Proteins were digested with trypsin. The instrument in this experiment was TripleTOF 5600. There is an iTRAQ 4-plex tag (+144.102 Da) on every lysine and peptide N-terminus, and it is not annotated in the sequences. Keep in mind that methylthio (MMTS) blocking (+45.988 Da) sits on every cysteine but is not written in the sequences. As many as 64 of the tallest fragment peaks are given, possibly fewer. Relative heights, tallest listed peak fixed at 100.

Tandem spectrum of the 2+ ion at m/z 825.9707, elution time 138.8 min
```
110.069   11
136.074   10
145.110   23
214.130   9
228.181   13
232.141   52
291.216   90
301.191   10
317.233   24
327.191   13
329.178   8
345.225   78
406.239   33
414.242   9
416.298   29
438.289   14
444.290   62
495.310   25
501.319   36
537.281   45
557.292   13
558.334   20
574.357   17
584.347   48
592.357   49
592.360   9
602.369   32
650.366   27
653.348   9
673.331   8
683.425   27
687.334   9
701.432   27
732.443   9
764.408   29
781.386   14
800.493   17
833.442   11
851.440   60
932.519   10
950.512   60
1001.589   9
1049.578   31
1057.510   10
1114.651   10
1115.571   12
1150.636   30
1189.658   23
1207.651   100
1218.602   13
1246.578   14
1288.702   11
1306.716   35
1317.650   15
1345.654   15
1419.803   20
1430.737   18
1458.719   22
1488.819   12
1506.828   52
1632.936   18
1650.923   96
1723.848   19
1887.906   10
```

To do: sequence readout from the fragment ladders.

Precursor m/z = 825.9707, charge = 2+, neutral mass = 1649.927 Da.

The y ions, taken from the C-terminus, build up from water plus a proton (19.018):
y1 291.216: +272.198 = K(+144.10)
y2 406.239: +115.023 = D
y3 537.281: +131.042 = M
y4 650.366: +113.085 = L/I
y5 764.408: +114.042 = N
y6 851.440: +87.032 = S
y7 950.512: +99.072 = V
y8 1049.578: +99.066 = V
y9 1150.636: +101.058 = T
y10 1207.651: +57.015 = G
y11 1306.716: +99.065 = V
y12 1419.803: +113.087 = L/I
Mass difference, last y ion to MH+: 231.13 = S with the terminal +144.10

b ions, from the N-terminus, starting at a proton (1.007):
b1 232.141: +231.134 = S with the terminal +144.10
b2 345.225: +113.084 = L/I
b3 444.290: +99.065 = V
b4 501.319: +57.029 = G
b5 602.369: +101.050 = T
b6 701.432: +99.063 = V
b7 800.493: +99.061 = V
b 1114.651: +314.158 = a gap that this step does not resolve
Last b -> MH+ - H2O (whole peptide): 518.27 = a gap that this step does not resolve

The peptide SLVGTVVSNLMDK is the match, with a theoretical mass of 1649.927 Da. The mass differences alone cannot distinguish L from I.

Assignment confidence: 0.99
Labelled peaks: tag ion (145.110) | b1 (232.141) | y1 (291.216) | a2 (317.233) | b2 (345.225) | y2 (406.239) | a3 (416.298) | b3 (444.290) | b4 (501.319) | y3 (537.281) | b5-H2O (584.347) | b5 (602.369) | y4 (650.366) | b6-H2O (683.425) | b6 (701.432) | y5 (764.408) | b7 (800.493) | y6-H2O (833.442) | y6 (851.440) | y7 (950.512) | b9 (1001.589) | y8 (1049.578) | b10 (1114.651) | y9 (1150.636) | y10 (1207.651) | y11-H2O (1288.702) | y11 (1306.716) | y12 (1419.803)